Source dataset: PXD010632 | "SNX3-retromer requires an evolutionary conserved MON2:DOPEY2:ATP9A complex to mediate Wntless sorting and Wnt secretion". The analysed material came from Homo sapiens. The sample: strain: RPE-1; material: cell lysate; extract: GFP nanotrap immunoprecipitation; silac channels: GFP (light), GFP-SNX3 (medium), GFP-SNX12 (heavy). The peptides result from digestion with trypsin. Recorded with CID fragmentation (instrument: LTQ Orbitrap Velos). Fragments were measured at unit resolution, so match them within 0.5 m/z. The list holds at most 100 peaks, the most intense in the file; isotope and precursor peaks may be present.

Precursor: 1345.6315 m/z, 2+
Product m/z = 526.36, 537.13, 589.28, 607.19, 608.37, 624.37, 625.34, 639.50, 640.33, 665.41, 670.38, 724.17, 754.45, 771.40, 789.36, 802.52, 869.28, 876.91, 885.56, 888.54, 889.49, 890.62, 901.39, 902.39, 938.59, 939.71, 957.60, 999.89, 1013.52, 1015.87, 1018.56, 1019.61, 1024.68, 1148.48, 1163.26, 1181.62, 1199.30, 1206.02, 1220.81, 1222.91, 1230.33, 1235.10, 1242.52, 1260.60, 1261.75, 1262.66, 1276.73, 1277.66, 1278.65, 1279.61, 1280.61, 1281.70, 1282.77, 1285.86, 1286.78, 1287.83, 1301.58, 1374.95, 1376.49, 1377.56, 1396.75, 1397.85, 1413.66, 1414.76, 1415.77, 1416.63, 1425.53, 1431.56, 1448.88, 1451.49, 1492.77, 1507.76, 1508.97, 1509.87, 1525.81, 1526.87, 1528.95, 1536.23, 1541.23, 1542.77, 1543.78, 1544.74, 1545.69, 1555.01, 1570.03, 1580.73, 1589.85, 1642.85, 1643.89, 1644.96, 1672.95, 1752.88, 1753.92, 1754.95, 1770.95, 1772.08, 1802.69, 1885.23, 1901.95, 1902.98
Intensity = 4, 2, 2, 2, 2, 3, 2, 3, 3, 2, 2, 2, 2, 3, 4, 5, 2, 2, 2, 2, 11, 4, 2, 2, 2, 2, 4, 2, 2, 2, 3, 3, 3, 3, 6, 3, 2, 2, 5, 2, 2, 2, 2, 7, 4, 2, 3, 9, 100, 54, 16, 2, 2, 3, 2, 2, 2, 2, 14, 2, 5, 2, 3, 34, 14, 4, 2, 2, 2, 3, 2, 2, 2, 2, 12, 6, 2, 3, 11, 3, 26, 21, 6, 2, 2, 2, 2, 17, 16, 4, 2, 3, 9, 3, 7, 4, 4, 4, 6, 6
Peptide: SYDFEFMQVEK[Label:13C(6)15N(2)]PYESYIGANVR[Label:13C(6)15N(4)]
Confidence: 0.99
Other possibilities: none close
Formula: C110[13C]12H174N22[15N]6O38S; Theoretical neutral mass: 2689.2489 Da; Intensity explained: 66%; Backbone bonds with an ion: 13 of 21; Protein match: Vacuolar protein sorting-associated protein 26A (VPS26A, O75436); Residues: 106-127; Species: Homo sapiens; Residues the ladder does not order: S1-D3, F4-F6, G18-R22
Peak annotations: 526.36 = y5; 624.37 = b5-H2O; 625.34 = b5-H2O 13C; 639.50 = y6; 771.40 = b6-H2O; 789.36 = b6; 802.52 = y7; 889.49 = y8; 890.62 = y8 13C; 902.39 = b7-H2O; 1018.56 = y9; 1163.26 = y19++; 1181.62 = y10; 1260.60 = y11-H2O; 1261.75 = y11-H2O 13C; 1278.65 = y11; 1279.61 = y11 13C; 1396.75 = y12-H2O; 1397.85 = y12-H2O 13C; 1414.76 = y12; 1415.77 = y12 13C; 1525.81 = y13-H2O; 1543.78 = y13; 1544.74 = y13 13C; 1642.85 = y14; 1643.89 = y14 13C; 1752.88 = y15-H2O; 1753.92 = y15-NH3; 1754.95 = y15-NH3 13C; 1770.95 = y15; 1772.08 = y15 13C; 1901.95 = y16; 1902.98 = y16 13C